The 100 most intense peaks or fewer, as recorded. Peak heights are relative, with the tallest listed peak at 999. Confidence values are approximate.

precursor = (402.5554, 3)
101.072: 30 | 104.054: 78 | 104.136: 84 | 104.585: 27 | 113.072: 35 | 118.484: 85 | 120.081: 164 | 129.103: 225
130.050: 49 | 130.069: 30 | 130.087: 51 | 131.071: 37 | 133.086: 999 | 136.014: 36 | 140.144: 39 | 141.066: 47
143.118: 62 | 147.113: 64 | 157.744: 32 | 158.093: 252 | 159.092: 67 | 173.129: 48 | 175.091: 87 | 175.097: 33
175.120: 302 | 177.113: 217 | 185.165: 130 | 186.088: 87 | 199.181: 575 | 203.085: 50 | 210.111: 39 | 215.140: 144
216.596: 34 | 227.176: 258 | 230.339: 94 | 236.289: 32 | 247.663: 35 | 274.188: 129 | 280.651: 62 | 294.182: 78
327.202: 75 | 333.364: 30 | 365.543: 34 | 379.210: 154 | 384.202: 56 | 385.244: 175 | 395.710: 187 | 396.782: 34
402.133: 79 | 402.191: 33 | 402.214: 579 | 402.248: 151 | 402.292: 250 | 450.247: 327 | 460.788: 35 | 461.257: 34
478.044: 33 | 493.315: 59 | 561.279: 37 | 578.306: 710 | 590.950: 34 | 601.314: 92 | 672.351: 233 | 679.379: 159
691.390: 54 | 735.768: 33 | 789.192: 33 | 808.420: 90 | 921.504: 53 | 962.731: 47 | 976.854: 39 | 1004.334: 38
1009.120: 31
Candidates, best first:
1. NAVLEADFAKK 99%
Calculated mass: 1204.6452 Da
Intensity explained: 16%
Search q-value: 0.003
Protein match: Proteasome subunit beta type-7 (Psmb7, P70195)
Location: 22-32
Measured neutral mass: 1204.644 Da
Order not shown by the fragments: N1-A2, A6-D7, F8-K10
Matched peaks: y1 at 147.113 | y4 at 493.315 | y6 at 679.379 | y7 at 808.420 | y8 at 921.504 | y8++ at 461.257 | b2 at 186.088 | y1-H2O at 129.103 | y1-NH3 at 130.087 | y7-H2O++ at 395.710 | a2 at 158.093 | immonium F at 120.081

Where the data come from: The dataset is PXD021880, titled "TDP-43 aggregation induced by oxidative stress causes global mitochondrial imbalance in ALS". Sample: Mus musculus. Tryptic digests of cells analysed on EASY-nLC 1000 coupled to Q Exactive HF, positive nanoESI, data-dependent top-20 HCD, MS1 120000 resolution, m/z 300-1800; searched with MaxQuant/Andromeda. The protease here was trypsin. Analysis was carried out on Q Exactive HF. Processing: isotope clusters collapsed and converted to charge 1; other peaks left as measured.